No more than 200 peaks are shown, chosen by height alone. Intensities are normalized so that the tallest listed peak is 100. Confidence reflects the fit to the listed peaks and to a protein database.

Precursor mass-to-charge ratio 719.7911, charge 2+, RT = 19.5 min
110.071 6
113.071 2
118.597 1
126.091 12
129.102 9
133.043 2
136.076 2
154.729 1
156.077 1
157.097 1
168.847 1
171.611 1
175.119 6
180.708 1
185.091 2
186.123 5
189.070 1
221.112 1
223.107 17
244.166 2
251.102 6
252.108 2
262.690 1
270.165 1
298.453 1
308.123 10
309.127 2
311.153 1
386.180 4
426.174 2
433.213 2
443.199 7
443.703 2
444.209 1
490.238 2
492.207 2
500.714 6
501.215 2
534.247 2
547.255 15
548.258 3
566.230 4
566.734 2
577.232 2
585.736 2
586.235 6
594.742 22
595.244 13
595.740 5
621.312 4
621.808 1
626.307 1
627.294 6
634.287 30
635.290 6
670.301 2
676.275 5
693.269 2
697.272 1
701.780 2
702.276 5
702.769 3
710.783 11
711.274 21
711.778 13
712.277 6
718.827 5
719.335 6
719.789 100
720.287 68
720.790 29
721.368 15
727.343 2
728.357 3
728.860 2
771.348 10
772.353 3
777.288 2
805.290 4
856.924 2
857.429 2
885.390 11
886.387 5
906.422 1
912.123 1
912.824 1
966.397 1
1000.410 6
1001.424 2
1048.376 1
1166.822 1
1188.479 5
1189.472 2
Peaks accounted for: 110.071 Imm-H | 136.076 Imm-Y | 175.119 y1 | 189.070 GM internal | 223.107 a2 | 251.102 b2 | 252.108 NH internal | 308.123 b3 | 309.127 b3 13C | 386.180 y9++ | 433.213 y5 | 443.199 y10++ | 443.703 y10++ 13C | 444.209 y10++ 13C2 | 490.238 y6 | 500.714 y11++ | 501.215 y11++ 13C | 547.255 y7 | 548.258 y7 13C | 566.230 y12++ | 566.734 y12++ 13C | 585.736 y13-H2O++ | 586.235 y13-NH3++ | 594.742 y13++ | 595.244 y13++ 13C | 595.740 y13++ 13C2 | 634.287 y8 | 635.290 y8 13C | 676.275 y14++ | 710.783 precursor-H2O++ | 711.274 precursor-NH3++ | 711.778 precursor-NH3++ 13C | 712.277 precursor-NH3++ 13C2 | 719.789 precursor++ | 720.287 precursor++ 13C | 720.790 precursor++ 13C2 | 771.348 y9 | 772.353 y9 13C | 805.290 b7 | 885.390 y10 | 886.387 y10 13C | 1000.410 y11 | 1188.479 y13 | 1189.472 y13 13C
Peptide call: SYGMDNHSGGGGGSR
Confidence: 99%
PTMs: none; Theoretical neutral mass: 1437.5691 Da; Error: -1.0 ppm; Explained intensity: 78%; Organism: Homo sapiens; Observed mass: 1437.568 Da

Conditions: The material is from Homo sapiens. The sample: strain: K562; treatment: none (nuclear proteome); extract: nuclear extract, FASP digest; method: label-free, UPS2 spike-in. Ions fragmented via HCD.